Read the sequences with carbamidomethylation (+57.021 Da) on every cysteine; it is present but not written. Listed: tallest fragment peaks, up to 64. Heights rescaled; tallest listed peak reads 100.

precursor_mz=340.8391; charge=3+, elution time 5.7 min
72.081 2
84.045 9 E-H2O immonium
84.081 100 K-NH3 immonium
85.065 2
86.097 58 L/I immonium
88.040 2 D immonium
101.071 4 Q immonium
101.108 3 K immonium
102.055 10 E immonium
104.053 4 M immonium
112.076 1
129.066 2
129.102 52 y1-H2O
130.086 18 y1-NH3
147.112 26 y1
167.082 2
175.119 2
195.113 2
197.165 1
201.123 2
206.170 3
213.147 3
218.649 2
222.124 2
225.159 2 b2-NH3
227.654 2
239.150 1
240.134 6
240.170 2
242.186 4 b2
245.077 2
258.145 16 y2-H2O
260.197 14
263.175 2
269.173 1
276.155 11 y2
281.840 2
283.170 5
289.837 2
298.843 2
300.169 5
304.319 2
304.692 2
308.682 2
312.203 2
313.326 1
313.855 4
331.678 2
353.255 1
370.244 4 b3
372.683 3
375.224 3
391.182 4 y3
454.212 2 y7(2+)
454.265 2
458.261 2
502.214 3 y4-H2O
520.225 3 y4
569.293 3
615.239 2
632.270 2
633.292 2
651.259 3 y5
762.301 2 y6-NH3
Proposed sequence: LKQMEDEK
Confidence: 0.99
Modified residues: none; Chemical formula: C42H73N11O16S; Precursor error: -0.3 ppm; Bond coverage: 7 of 7; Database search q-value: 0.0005; Source protein: Myosin-9 (Myh9, Q8VDD5); Location: 1331-1338; Taxon: Mus musculus; Neutral mass: 1019.495 Da

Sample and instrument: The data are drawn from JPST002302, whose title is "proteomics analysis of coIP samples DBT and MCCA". The sample was taken from Mus musculus. The sample: genotype: wild type; treatment: IgG control pull-down. Enzyme used for proteolysis: trypsin. Instrument and fragmentation method: Q Exactive, HCD.